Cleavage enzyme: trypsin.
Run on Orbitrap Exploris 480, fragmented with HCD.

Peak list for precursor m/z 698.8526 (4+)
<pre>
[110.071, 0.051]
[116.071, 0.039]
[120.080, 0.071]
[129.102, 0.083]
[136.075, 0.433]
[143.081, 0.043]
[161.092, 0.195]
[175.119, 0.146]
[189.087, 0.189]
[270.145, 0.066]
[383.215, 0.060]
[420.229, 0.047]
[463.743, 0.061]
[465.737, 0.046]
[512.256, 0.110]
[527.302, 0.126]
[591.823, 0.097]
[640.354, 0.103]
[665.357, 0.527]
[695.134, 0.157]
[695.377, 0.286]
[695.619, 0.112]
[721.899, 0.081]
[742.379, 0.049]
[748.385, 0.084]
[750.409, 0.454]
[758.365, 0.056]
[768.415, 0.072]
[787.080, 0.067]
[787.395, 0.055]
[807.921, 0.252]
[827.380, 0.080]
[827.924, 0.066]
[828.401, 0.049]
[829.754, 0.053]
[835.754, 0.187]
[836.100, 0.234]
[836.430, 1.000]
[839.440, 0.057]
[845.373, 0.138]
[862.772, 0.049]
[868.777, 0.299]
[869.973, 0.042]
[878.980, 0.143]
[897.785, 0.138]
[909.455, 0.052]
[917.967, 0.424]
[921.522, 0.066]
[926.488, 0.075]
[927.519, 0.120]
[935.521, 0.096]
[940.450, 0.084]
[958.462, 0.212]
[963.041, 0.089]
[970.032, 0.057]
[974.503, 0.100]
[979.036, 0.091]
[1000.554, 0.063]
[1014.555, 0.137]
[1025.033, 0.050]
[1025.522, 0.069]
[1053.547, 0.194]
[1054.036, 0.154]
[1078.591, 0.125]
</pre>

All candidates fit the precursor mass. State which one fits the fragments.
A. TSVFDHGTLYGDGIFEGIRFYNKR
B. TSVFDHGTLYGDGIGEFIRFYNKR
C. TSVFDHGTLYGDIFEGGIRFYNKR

The answer is A, TSVFDHGTLYGDGIFEGIRFYNKR.

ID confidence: 99%
Peak identities: 175.119 -> y1 +R; 527.302 -> y8++; 591.823 -> y9++ +E; 665.357 -> y10++ +F; 721.899 -> y11++ +I; 750.409 -> y12++ +G; 807.921 -> y13++ +D; 836.430 -> y14++ +G; 917.967 -> y15++ +Y; 974.503 -> y16++ +L; 1025.033 -> y17++ +T; 1053.547 -> y18++ +G; 748.385 -> y19+++ +H; 835.754 -> y21+++ +FD; 868.777 -> y22+++ +V; 897.785 -> y23+++ +S; 189.087 -> b2 +TS; 845.373 -> b8; 958.462 -> b9 +L; 827.924 -> y14-NH3++; 909.455 -> y15-NH3++; 270.145 -> b3-H2O; 940.450 -> b9-H2O; 161.092 -> a2; 110.071 -> H immonium; 120.080 -> F immonium; 136.075 -> Y immonium